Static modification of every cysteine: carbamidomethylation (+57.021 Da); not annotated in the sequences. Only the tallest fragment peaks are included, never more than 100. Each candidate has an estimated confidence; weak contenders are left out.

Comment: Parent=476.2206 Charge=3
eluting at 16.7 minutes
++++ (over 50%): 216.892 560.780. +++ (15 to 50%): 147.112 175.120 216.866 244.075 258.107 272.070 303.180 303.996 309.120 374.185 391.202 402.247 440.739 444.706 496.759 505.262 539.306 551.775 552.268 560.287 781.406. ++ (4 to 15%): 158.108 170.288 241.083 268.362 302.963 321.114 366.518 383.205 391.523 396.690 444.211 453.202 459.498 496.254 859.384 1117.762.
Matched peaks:
* 560.780 = y9-NH3++
* 440.739 = y7++
* 539.306 = y4
* 391.202 = y6++
* 505.262 = y8++
* 560.287 = y9-H2O++
* 402.247 = y3
* 175.120 = y1
* 272.070 = b2-H2O
* 303.180 = y2
* 781.406 = y6
* 258.107 = int. QE
* 496.254 = y8-H2O++
Possible peptides:
1) ECQEVNQHVQR (very high, 99%)
Modified residues: only the fixed ones; Theoretical neutral mass: 1425.6419 Da; Precursor error: -1.4 ppm; Intensity explained: 47%; Precursor neutral mass: 1425.640 Da

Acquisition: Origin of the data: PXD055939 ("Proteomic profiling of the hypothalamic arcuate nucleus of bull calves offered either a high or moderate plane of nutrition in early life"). In terms of species, the sample is from Bos taurus. Conditions of this sample: material: hypothalamic arcuate nucleus. For digestion, trypsin was used. Which instrument and fragmentation? Q Exactive HF and HCD.